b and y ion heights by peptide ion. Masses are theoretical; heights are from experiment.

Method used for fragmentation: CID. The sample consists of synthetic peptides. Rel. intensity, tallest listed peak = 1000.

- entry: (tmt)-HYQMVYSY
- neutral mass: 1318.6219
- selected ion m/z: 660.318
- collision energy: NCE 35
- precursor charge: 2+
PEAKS
m_z = 269.113 | y = 150 | annotation = y2
m_z = 367.229 | y = 40 | annotation = b1
m_z = 432.177 | y = 220 | annotation = y3
m_z = 444.734 | y = 870 | annotation = b5^2+
m_z = 526.265 | y = 720 | annotation = b6^2+
m_z = 530.292 | y = 60 | annotation = b2
m_z = 531.245 | y = 50 | annotation = y4
m_z = 569.781 | y = 1000 | annotation = b7^2+
m_z = 789.392 | y = 140 | annotation = b4
m_z = 790.344 | y = 40 | annotation = y6
m_z = 888.460 | y = 860 | annotation = b5
m_z = 953.407 | y = 10 | annotation = y7
m_z = 1051.523 | y = 300 | annotation = b6
m_z = 1138.555 | y = 30 | annotation = b7
$$$$

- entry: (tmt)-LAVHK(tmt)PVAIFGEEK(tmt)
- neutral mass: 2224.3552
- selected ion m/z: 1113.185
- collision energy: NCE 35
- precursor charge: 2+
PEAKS
m_z = 343.254 | y = 50 | annotation = b1
m_z = 376.276 | y = 80 | annotation = y1
m_z = 414.291 | y = 130 | annotation = b2
m_z = 505.318 | y = 100 | annotation = y2
m_z = 513.360 | y = 160 | annotation = b3
m_z = 602.403 | y = 10 | annotation = b7^2+
m_z = 634.361 | y = 20 | annotation = y3
m_z = 637.921 | y = 20 | annotation = b8^2+
m_z = 650.419 | y = 140 | annotation = b4
m_z = 691.382 | y = 130 | annotation = y4
m_z = 694.463 | y = 20 | annotation = b9^2+
m_z = 767.997 | y = 20 | annotation = b10^2+
m_z = 788.479 | y = 100 | annotation = y10^2+
m_z = 838.451 | y = 200 | annotation = y5
m_z = 857.009 | y = 140 | annotation = y11^2+
m_z = 861.029 | y = 20 | annotation = b12^2+
m_z = 906.543 | y = 100 | annotation = y12^2+
m_z = 925.551 | y = 40 | annotation = b13^2+
m_z = 942.061 | y = 200 | annotation = y13^2+
m_z = 951.535 | y = 110 | annotation = y6
m_z = 1007.677 | y = 610 | annotation = b5
m_z = 1022.572 | y = 150 | annotation = y7
m_z = 1121.640 | y = 20 | annotation = y8
m_z = 1203.798 | y = 80 | annotation = b7
m_z = 1218.693 | y = 1000 | annotation = y9
m_z = 1274.835 | y = 90 | annotation = b8
m_z = 1387.919 | y = 100 | annotation = b9
m_z = 1534.987 | y = 50 | annotation = b10
m_z = 1575.951 | y = 170 | annotation = y10
m_z = 1592.009 | y = 10 | annotation = b11
m_z = 1713.010 | y = 120 | annotation = y11
m_z = 1721.051 | y = 40 | annotation = b12
m_z = 1812.078 | y = 30 | annotation = y12
m_z = 1850.094 | y = 60 | annotation = b13
m_z = 1883.115 | y = 30 | annotation = y13
$$$$

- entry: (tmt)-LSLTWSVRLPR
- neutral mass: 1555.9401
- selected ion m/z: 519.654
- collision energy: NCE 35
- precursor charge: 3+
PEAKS
m_z = 175.119 | y = 170 | annotation = y1
m_z = 271.182 | y = 21 | annotation = y4^2+
m_z = 272.172 | y = 192 | annotation = y2
m_z = 320.716 | y = 106 | annotation = y5^2+
m_z = 343.254 | y = 128 | annotation = b1
m_z = 364.232 | y = 85 | annotation = y6^2+
m_z = 385.256 | y = 319 | annotation = y3
m_z = 430.286 | y = 340 | annotation = b2
m_z = 457.272 | y = 192 | annotation = y7^2+
m_z = 507.796 | y = 362 | annotation = y8^2+
m_z = 541.357 | y = 43 | annotation = y4
m_z = 543.370 | y = 447 | annotation = b3
m_z = 564.338 | y = 106 | annotation = y9^2+
m_z = 586.853 | y = 617 | annotation = b8^2+
m_z = 607.854 | y = 383 | annotation = y10^2+
m_z = 640.425 | y = 170 | annotation = y5
m_z = 643.395 | y = 298 | annotation = b9^2+
m_z = 644.418 | y = 1000 | annotation = b4
m_z = 691.922 | y = 468 | annotation = b10^2+
m_z = 727.457 | y = 43 | annotation = y6
m_z = 830.497 | y = 106 | annotation = b5
m_z = 913.537 | y = 21 | annotation = y7
m_z = 917.529 | y = 106 | annotation = b6
m_z = 1016.598 | y = 21 | annotation = b7
$$$$

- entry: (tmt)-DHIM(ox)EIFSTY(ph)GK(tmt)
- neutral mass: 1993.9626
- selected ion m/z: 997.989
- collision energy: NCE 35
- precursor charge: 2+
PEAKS
m_z = 345.197 | y = 890 | annotation = b1
m_z = 376.276 | y = 550 | annotation = y1
m_z = 433.297 | y = 300 | annotation = y2
m_z = 482.256 | y = 410 | annotation = b2
m_z = 506.241 | y = 90 | annotation = y6^2+
m_z = 562.783 | y = 30 | annotation = y7^2+
m_z = 566.289 | y = 20 | annotation = b7^2+
m_z = 595.340 | y = 700 | annotation = b3
m_z = 660.329 | y = 100 | annotation = b9^2+
m_z = 676.327 | y = 800 | annotation = y3
m_z = 700.822 | y = 80 | annotation = y9^2+
m_z = 742.376 | y = 300 | annotation = b4
m_z = 757.364 | y = 140 | annotation = y10^2+
m_z = 777.375 | y = 490 | annotation = y4
m_z = 781.844 | y = 50 | annotation = b10^2+
m_z = 810.354 | y = 130 | annotation = b11^2+
m_z = 825.894 | y = 290 | annotation = y11^2+
m_z = 864.407 | y = 1000 | annotation = y5
m_z = 871.418 | y = 850 | annotation = b5
m_z = 984.502 | y = 730 | annotation = b6
m_z = 1011.475 | y = 1000 | annotation = y6
m_z = 1124.559 | y = 460 | annotation = y7
m_z = 1131.571 | y = 770 | annotation = b7
m_z = 1218.603 | y = 200 | annotation = b8
m_z = 1253.602 | y = 130 | annotation = y8
m_z = 1319.650 | y = 170 | annotation = b9
m_z = 1400.637 | y = 390 | annotation = y9
m_z = 1513.721 | y = 180 | annotation = y10
m_z = 1619.701 | y = 160 | annotation = b11
m_z = 1650.780 | y = 640 | annotation = y11
$$$$

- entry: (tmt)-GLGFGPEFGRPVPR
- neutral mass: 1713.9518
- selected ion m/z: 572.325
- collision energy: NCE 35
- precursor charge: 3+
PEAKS
m_z = 175.119 | y = 50 | annotation = y1
m_z = 234.650 | y = 10 | annotation = y4^2+
m_z = 272.172 | y = 90 | annotation = y2
m_z = 287.192 | y = 60 | annotation = b1
m_z = 341.211 | y = 30 | annotation = y6^2+
m_z = 371.240 | y = 20 | annotation = y3
m_z = 400.276 | y = 90 | annotation = b2
m_z = 414.746 | y = 1000 | annotation = y7^2+
m_z = 457.297 | y = 200 | annotation = b3
m_z = 468.293 | y = 570 | annotation = y4
m_z = 527.793 | y = 70 | annotation = y9^2+
m_z = 556.304 | y = 180 | annotation = y10^2+
m_z = 604.366 | y = 250 | annotation = b4
m_z = 624.394 | y = 180 | annotation = y5
m_z = 629.838 | y = 60 | annotation = y11^2+
m_z = 658.349 | y = 110 | annotation = y12^2+
m_z = 661.387 | y = 490 | annotation = b5
m_z = 672.867 | y = 70 | annotation = b11^2+
m_z = 681.415 | y = 20 | annotation = y6
m_z = 714.891 | y = 100 | annotation = y13^2+
m_z = 722.401 | y = 440 | annotation = b12^2+
m_z = 758.440 | y = 20 | annotation = b6
m_z = 770.927 | y = 180 | annotation = b13^2+
m_z = 828.484 | y = 40 | annotation = y7
m_z = 887.482 | y = 430 | annotation = b7
m_z = 1034.551 | y = 30 | annotation = b8
m_z = 1091.572 | y = 30 | annotation = b9
$$$$

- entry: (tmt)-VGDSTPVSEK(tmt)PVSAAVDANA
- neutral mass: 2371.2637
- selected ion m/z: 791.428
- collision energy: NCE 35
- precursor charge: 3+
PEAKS
m_z = 329.239 | y = 25 | annotation = b1
m_z = 386.260 | y = 13 | annotation = b2
m_z = 390.162 | y = 76 | annotation = y4
m_z = 489.230 | y = 38 | annotation = y5
m_z = 501.287 | y = 51 | annotation = b3
m_z = 560.267 | y = 63 | annotation = y6
m_z = 588.319 | y = 51 | annotation = b4
m_z = 631.305 | y = 63 | annotation = y7
m_z = 636.361 | y = 25 | annotation = y11^2+
m_z = 689.367 | y = 203 | annotation = b5
m_z = 700.883 | y = 177 | annotation = y12^2+
m_z = 718.337 | y = 203 | annotation = y8
m_z = 729.914 | y = 962 | annotation = b10^2+
m_z = 744.399 | y = 139 | annotation = y13^2+
m_z = 778.440 | y = 139 | annotation = b11^2+
m_z = 817.405 | y = 25 | annotation = y9
m_z = 827.974 | y = 253 | annotation = b12^2+
m_z = 842.459 | y = 63 | annotation = y15^2+
m_z = 871.490 | y = 266 | annotation = b13^2+
m_z = 885.488 | y = 114 | annotation = b7
m_z = 892.983 | y = 51 | annotation = y16^2+
m_z = 907.009 | y = 494 | annotation = b14^2+
m_z = 914.458 | y = 215 | annotation = y10
m_z = 936.499 | y = 63 | annotation = y17^2+
m_z = 942.528 | y = 658 | annotation = b15^2+
m_z = 972.520 | y = 63 | annotation = b8
m_z = 992.062 | y = 1000 | annotation = b16^2+
m_z = 1022.523 | y = 51 | annotation = y19^2+
m_z = 1049.575 | y = 253 | annotation = b17^2+
m_z = 1085.094 | y = 557 | annotation = b18^2+
m_z = 1101.562 | y = 38 | annotation = b9
$$$$

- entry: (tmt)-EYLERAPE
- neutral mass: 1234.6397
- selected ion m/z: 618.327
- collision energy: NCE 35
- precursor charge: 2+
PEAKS
m_z = 245.113 | y = 320 | annotation = y2
m_z = 316.150 | y = 50 | annotation = y3
m_z = 357.693 | y = 10 | annotation = y6^2+
m_z = 359.213 | y = 260 | annotation = b1
m_z = 439.224 | y = 40 | annotation = y7^2+
m_z = 460.756 | y = 1000 | annotation = b5^2+
m_z = 472.251 | y = 420 | annotation = y4
m_z = 496.274 | y = 530 | annotation = b6^2+
m_z = 522.276 | y = 200 | annotation = b2
m_z = 544.801 | y = 320 | annotation = b7^2+
m_z = 601.294 | y = 330 | annotation = y5
m_z = 635.360 | y = 220 | annotation = b3
m_z = 714.378 | y = 130 | annotation = y6
m_z = 764.403 | y = 490 | annotation = b4
m_z = 877.441 | y = 360 | annotation = y7
m_z = 920.504 | y = 70 | annotation = b5
m_z = 991.541 | y = 40 | annotation = b6
$$$$

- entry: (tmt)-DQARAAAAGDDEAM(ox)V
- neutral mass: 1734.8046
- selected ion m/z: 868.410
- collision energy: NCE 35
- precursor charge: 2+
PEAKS
m_z = 336.159 | y = 10 | annotation = y3
m_z = 345.197 | y = 140 | annotation = b1
m_z = 457.256 | y = 10 | annotation = b7^2+
m_z = 473.256 | y = 20 | annotation = b2
m_z = 492.775 | y = 30 | annotation = b8^2+
m_z = 521.286 | y = 20 | annotation = b9^2+
m_z = 544.293 | y = 20 | annotation = b3
m_z = 578.799 | y = 740 | annotation = b10^2+
m_z = 580.228 | y = 60 | annotation = y5
m_z = 636.312 | y = 1000 | annotation = b11^2+
m_z = 700.834 | y = 430 | annotation = b12^2+
m_z = 736.352 | y = 460 | annotation = b13^2+
m_z = 752.277 | y = 10 | annotation = y7
m_z = 771.431 | y = 40 | annotation = b5
m_z = 809.870 | y = 410 | annotation = b14^2+
m_z = 823.314 | y = 30 | annotation = y8
m_z = 842.468 | y = 70 | annotation = b6
m_z = 913.505 | y = 80 | annotation = b7
m_z = 984.542 | y = 80 | annotation = b8
m_z = 1036.425 | y = 10 | annotation = y11
m_z = 1041.564 | y = 20 | annotation = b9
m_z = 1156.591 | y = 90 | annotation = b10
m_z = 1263.563 | y = 10 | annotation = y13
m_z = 1271.618 | y = 60 | annotation = b11
m_z = 1391.622 | y = 60 | annotation = y14
m_z = 1400.660 | y = 30 | annotation = b12
m_z = 1471.698 | y = 60 | annotation = b13
$$$$

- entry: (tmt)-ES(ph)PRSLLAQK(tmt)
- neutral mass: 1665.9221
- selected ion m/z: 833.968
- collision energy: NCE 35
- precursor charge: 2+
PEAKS
m_z = 359.213 | y = 160 | annotation = b1
m_z = 376.276 | y = 260 | annotation = y1
m_z = 401.273 | y = 10 | annotation = y5^2+
m_z = 490.244 | y = 40 | annotation = b6^2+
m_z = 504.334 | y = 150 | annotation = y2
m_z = 526.211 | y = 150 | annotation = b2
m_z = 546.786 | y = 10 | annotation = b7^2+
m_z = 571.366 | y = 480 | annotation = y8^2+
m_z = 575.371 | y = 230 | annotation = y3
m_z = 582.305 | y = 10 | annotation = b8^2+
m_z = 646.334 | y = 100 | annotation = b9^2+
m_z = 654.866 | y = 100 | annotation = y9^2+
m_z = 688.456 | y = 190 | annotation = y4
m_z = 779.365 | y = 130 | annotation = b4
m_z = 801.540 | y = 710 | annotation = y5
m_z = 888.572 | y = 160 | annotation = y6
m_z = 979.481 | y = 80 | annotation = b6
m_z = 1044.673 | y = 20 | annotation = y7
m_z = 1092.565 | y = 130 | annotation = b7
m_z = 1141.725 | y = 1000 | annotation = y8
m_z = 1163.602 | y = 80 | annotation = b8
m_z = 1291.661 | y = 170 | annotation = b9
m_z = 1308.724 | y = 160 | annotation = y9
$$$$

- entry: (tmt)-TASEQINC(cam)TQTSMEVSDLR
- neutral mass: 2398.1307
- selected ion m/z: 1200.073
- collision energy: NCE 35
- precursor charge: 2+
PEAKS
m_z = 402.255 | y = 125 | annotation = b2
m_z = 403.230 | y = 42 | annotation = y3
m_z = 489.287 | y = 167 | annotation = b3
m_z = 490.262 | y = 42 | annotation = y4
m_z = 589.330 | y = 271 | annotation = y5
m_z = 618.330 | y = 458 | annotation = b4
m_z = 633.803 | y = 21 | annotation = y11^2+
m_z = 718.373 | y = 271 | annotation = y6
m_z = 746.388 | y = 1000 | annotation = b5
m_z = 770.840 | y = 21 | annotation = y13^2+
m_z = 849.413 | y = 208 | annotation = y7
m_z = 859.472 | y = 625 | annotation = b6
m_z = 936.445 | y = 438 | annotation = y8
m_z = 955.933 | y = 62 | annotation = y16^2+
m_z = 973.515 | y = 458 | annotation = b7
m_z = 1034.967 | y = 42 | annotation = y18^2+
m_z = 1037.493 | y = 542 | annotation = y9
m_z = 1133.546 | y = 375 | annotation = b8
m_z = 1165.552 | y = 292 | annotation = y10
m_z = 1234.594 | y = 167 | annotation = b9
m_z = 1266.599 | y = 333 | annotation = y11
m_z = 1362.652 | y = 396 | annotation = b10
m_z = 1426.630 | y = 208 | annotation = y12
m_z = 1463.700 | y = 167 | annotation = b11
m_z = 1540.673 | y = 771 | annotation = y13
m_z = 1550.732 | y = 62 | annotation = b12
m_z = 1653.757 | y = 167 | annotation = y14
m_z = 1681.772 | y = 62 | annotation = b13
m_z = 1781.816 | y = 333 | annotation = y15
m_z = 1810.815 | y = 312 | annotation = b14
m_z = 1909.883 | y = 188 | annotation = b15
m_z = 1910.858 | y = 229 | annotation = y16
m_z = 1996.915 | y = 83 | annotation = b16
m_z = 1997.890 | y = 125 | annotation = y17
$$$$

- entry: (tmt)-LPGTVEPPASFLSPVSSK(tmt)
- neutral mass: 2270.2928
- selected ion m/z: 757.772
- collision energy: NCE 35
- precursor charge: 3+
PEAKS
m_z = 343.254 | y = 140 | annotation = b1
m_z = 373.734 | y = 200 | annotation = y5^2+
m_z = 376.276 | y = 200 | annotation = y1
m_z = 417.250 | y = 100 | annotation = y6^2+
m_z = 463.308 | y = 220 | annotation = y2
m_z = 473.792 | y = 10 | annotation = y7^2+
m_z = 547.326 | y = 200 | annotation = y8^2+
m_z = 550.340 | y = 320 | annotation = y3
m_z = 590.842 | y = 50 | annotation = y9^2+
m_z = 598.376 | y = 20 | annotation = b4
m_z = 626.361 | y = 10 | annotation = y10^2+
m_z = 649.408 | y = 80 | annotation = y4
m_z = 674.887 | y = 30 | annotation = y11^2+
m_z = 697.445 | y = 140 | annotation = b5
m_z = 723.414 | y = 540 | annotation = y12^2+
m_z = 746.461 | y = 800 | annotation = y5
m_z = 787.935 | y = 10 | annotation = y13^2+
m_z = 826.487 | y = 870 | annotation = b6
m_z = 833.493 | y = 1000 | annotation = y6
m_z = 837.469 | y = 10 | annotation = y14^2+
m_z = 923.540 | y = 20 | annotation = b7
m_z = 946.577 | y = 130 | annotation = y7
m_z = 965.030 | y = 20 | annotation = y17^2+
m_z = 1091.630 | y = 90 | annotation = b9
m_z = 1093.646 | y = 40 | annotation = y8
m_z = 1178.662 | y = 70 | annotation = b10
m_z = 1180.677 | y = 30 | annotation = y9
m_z = 1325.730 | y = 40 | annotation = b11
m_z = 1438.814 | y = 60 | annotation = b12
m_z = 1525.846 | y = 120 | annotation = b13
$$$$

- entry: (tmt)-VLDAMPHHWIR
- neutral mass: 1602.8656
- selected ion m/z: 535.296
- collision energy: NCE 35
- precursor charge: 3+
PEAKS
m_z = 175.119 | y = 80 | annotation = y1
m_z = 288.203 | y = 20 | annotation = y2
m_z = 306.174 | y = 200 | annotation = y4^2+
m_z = 329.239 | y = 20 | annotation = b1
m_z = 374.704 | y = 120 | annotation = y5^2+
m_z = 423.230 | y = 800 | annotation = y6^2+
m_z = 442.323 | y = 100 | annotation = b2
m_z = 474.282 | y = 240 | annotation = y3
m_z = 488.750 | y = 200 | annotation = y7^2+
m_z = 497.273 | y = 420 | annotation = b7^2+
m_z = 524.269 | y = 1000 | annotation = y8^2+
m_z = 557.350 | y = 860 | annotation = b3
m_z = 581.782 | y = 20 | annotation = y9^2+
m_z = 611.341 | y = 680 | annotation = y4
m_z = 628.387 | y = 380 | annotation = b4
m_z = 638.324 | y = 40 | annotation = y10^2+
m_z = 658.842 | y = 120 | annotation = b9^2+
m_z = 715.384 | y = 160 | annotation = b10^2+
m_z = 748.400 | y = 120 | annotation = y5
m_z = 759.427 | y = 520 | annotation = b5
m_z = 845.453 | y = 240 | annotation = y6
m_z = 993.539 | y = 60 | annotation = b7
$$$$